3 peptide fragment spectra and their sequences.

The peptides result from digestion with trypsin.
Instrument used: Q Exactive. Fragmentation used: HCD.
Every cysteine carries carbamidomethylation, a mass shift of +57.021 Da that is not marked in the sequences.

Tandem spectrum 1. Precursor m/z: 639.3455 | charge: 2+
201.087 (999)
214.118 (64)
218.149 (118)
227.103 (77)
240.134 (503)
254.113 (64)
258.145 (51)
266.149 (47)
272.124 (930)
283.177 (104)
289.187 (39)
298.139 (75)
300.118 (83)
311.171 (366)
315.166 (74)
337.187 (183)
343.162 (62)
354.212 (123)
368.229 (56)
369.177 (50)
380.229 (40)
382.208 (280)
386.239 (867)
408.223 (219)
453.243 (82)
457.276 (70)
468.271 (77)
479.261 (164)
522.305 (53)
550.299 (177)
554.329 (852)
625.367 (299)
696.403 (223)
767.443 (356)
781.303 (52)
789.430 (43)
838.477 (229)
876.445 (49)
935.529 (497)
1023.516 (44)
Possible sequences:
- AEAAPAAAAPAPAAK 99%
Calculated monoisotopic mass: 1276.6776 Da
Share of listed intensity explained: 88%
Bond coverage: 12 of 14
Ions assigned:
* 201.087 = b2
* 272.124 = b3
* 386.239 = y4
* 554.329 = y6
* 240.134 = int(AAP)
* 935.529 = y11
* 311.171 = int(AAPA)
* 767.443 = y9
* 625.367 = y7
* 382.208 = int(PAAAA)
* 838.477 = y10
* 696.403 = y8
* 408.223 = int(PAPAA)
* 337.187 = int(APAP)
* 479.261 = int(PAAAAP)
* 218.149 = y2
* 468.271 = y11 2+
* 315.166 = a4
* 457.276 = y5
* 214.118 = int(AAA)
* 254.113 = b3-H2O
* 343.162 = b4
* 368.229 = y4-H2O
* 369.177 = int(EAAP)
* 266.149 = int(PAP)
* 289.187 = y3

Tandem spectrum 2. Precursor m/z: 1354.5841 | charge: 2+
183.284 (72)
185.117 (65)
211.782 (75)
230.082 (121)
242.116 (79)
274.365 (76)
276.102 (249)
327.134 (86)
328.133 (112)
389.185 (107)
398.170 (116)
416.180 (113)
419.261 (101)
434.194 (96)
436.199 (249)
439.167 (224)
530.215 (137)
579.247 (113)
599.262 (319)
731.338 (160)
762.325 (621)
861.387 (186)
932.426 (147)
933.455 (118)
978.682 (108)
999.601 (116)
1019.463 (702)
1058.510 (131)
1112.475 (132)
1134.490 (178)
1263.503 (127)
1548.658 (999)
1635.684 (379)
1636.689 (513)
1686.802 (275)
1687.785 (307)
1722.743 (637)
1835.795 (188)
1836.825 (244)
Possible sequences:
- SSSTAYM[Oxidation]QLSSPTSEDSAVYYCTR at M+1 90%
Calculated monoisotopic mass: 2706.1425 Da
Share of listed intensity explained: 70%
Bond coverage: 12 of 23
Ions assigned:
* 1548.658 = y13
* 1019.463 = y8
* 1722.743 = y15
* 762.325 = y5
* 1636.689 = y14 isotope
* 1635.684 = y14
* 599.262 = y4
* 436.199 = y3
* 276.102 = int(M[Oxidation]Q)
* 439.167 = int(YM[Oxidation]Q)
* 1835.795 = y16
* 861.387 = y6
* 1134.490 = y9
* 932.426 = y7
* 579.247 = b6-H2O
* 416.180 = b5-H2O
* 389.185 = int(M[Oxidation]QL)
* 434.194 = b5
* 327.134 = int(YY)

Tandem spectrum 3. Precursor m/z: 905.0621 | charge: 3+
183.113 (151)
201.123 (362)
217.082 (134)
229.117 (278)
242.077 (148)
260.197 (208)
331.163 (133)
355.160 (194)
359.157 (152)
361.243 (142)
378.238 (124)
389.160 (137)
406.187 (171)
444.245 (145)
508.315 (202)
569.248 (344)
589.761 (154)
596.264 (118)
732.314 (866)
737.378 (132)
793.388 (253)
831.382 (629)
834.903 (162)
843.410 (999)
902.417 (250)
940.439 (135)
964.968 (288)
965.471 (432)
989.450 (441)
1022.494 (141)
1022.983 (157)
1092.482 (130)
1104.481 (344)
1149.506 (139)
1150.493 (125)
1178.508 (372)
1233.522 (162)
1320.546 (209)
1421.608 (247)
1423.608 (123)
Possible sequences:
- SSSTAYMHLNSLTSEDSAVYYCAR 90%
Calculated monoisotopic mass: 2712.1796 Da
Share of listed intensity explained: 39%
Bond coverage: 11 of 23
Ions assigned:
* 732.314 = y5
* 831.382 = y6
* 989.450 = y8
* 1104.481 = y9
* 569.248 = y4
* 902.417 = y7
* 1421.608 = y12
* 1320.546 = y11
* 406.187 = y3
* 1233.522 = y10
* 389.160 = y3-NH3
* 1092.482 = b10